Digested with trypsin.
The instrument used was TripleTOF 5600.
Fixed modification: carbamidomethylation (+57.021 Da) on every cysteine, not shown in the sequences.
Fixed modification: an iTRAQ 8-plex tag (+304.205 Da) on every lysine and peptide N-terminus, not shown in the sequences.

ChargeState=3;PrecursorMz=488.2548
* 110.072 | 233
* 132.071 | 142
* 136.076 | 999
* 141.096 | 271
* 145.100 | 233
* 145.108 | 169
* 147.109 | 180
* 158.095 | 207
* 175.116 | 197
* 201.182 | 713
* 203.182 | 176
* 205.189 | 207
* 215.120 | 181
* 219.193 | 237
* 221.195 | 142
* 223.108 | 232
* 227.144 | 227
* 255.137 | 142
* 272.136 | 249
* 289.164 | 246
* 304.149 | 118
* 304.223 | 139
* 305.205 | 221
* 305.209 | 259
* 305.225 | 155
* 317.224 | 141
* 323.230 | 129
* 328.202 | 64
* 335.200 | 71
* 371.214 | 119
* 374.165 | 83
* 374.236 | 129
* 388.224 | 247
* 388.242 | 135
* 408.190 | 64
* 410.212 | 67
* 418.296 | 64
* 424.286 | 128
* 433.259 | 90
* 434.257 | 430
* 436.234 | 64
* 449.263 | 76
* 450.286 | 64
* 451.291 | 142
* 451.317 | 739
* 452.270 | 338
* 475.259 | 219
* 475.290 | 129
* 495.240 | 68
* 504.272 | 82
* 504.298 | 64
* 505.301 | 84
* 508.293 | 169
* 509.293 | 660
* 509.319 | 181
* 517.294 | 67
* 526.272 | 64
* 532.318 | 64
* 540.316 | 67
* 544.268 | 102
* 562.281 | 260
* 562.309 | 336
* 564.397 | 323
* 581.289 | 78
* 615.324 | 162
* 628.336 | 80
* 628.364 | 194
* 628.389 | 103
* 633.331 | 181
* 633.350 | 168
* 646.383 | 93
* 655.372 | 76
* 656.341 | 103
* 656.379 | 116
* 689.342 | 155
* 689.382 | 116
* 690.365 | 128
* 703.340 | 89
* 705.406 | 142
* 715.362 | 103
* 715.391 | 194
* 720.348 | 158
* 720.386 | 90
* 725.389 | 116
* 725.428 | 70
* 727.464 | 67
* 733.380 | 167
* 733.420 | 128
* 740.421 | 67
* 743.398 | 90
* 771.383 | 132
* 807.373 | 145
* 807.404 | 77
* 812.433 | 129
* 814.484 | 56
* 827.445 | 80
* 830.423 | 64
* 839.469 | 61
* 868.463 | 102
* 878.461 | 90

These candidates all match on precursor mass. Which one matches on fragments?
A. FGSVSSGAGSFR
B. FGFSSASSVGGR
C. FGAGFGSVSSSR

Select B (FGFSSASSVGGR).

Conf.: 0.99
Fragment ions:
175.116 y1+
289.164 y3+
388.224 y4+
475.259 y5+
562.281 y6+
633.331 y7+
720.348 y8+
807.404 y9+
452.270 b1+
509.293 b2+
656.379 b3+
743.398 b4+
830.423 b5+
158.095 y1-NH3+
215.120 y2-NH3+
272.136 y3-NH3+
371.214 y4-NH3+
544.268 y6-H2O+
615.324 y7-H2O+
703.340 y8-NH3+
725.389 b4-H2O+
812.433 b5-H2O+
424.286 a1+
628.364 a3+
715.391 a4+
305.209 intact tag